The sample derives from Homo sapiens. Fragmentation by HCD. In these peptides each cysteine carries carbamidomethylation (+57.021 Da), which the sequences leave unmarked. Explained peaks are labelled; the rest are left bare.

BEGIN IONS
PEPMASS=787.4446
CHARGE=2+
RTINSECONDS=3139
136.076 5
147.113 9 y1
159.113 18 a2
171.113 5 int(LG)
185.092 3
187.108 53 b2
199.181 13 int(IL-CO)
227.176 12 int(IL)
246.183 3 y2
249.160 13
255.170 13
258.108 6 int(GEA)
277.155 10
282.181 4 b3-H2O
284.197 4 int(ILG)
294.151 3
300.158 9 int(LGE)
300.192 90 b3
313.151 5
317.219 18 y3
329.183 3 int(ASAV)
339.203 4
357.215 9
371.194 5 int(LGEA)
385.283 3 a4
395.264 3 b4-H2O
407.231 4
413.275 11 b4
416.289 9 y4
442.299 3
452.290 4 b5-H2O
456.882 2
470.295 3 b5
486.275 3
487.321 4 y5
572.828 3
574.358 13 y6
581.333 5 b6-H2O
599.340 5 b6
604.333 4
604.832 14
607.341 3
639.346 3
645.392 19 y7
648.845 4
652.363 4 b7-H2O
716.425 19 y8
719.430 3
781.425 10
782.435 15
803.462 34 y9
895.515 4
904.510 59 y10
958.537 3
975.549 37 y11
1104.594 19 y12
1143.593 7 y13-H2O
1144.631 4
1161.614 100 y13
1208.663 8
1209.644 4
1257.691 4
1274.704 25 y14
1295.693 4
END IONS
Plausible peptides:
  SVILGEATSAASAVAVK [99%]
Modifications: none | Elemental formula: C68H120N18O24 | Monoisotopic mass: 1572.8723 Da | Share of listed intensity explained: 79% | Backbone bonds with an ion: 15 of 16 | From protein: Single-pass membrane and coiled-coil domain-containing protein 3 (SMCO3, A2RU48) | Species: Homo sapiens | Measured neutral mass: 1572.875 Da